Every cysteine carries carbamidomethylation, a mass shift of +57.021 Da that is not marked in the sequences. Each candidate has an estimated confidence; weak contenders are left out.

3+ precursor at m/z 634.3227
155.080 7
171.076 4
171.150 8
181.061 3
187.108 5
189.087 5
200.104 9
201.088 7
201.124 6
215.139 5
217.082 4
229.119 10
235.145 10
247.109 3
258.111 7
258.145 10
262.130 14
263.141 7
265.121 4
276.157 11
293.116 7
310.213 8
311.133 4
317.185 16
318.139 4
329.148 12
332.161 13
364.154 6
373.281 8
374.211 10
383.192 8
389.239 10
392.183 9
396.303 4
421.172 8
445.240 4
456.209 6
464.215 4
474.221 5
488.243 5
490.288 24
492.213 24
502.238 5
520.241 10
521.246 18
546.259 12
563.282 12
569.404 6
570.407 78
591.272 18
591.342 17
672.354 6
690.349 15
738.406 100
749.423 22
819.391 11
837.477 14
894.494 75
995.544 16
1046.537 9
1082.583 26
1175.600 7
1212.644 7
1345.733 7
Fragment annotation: none
Proposed peptide: no confident match
Precursor neutral mass: 1899.946 Da

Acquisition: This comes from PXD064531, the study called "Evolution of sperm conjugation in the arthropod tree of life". Spermatostyles microdissected from seminal vesicles, sperm removed, solubilised in Laemmli buffer, separated by SDS-PAGE into 4 slices, in-gel trypsin digestion; nanoLC C18 90 min gradient on Orbitrap Fusion Lumos, data-dependent top-20 CID MS/MS. Sample conditions: organism: Lepyronia quadrangularis; material: spermatostyles (pooled from several males); extract: SDS-PAGE gel slice, in-gel tryptic digest; fraction: gel slice 4. Protein digestion was performed with trypsin. The peptides were measured on Orbitrap Fusion Lumos.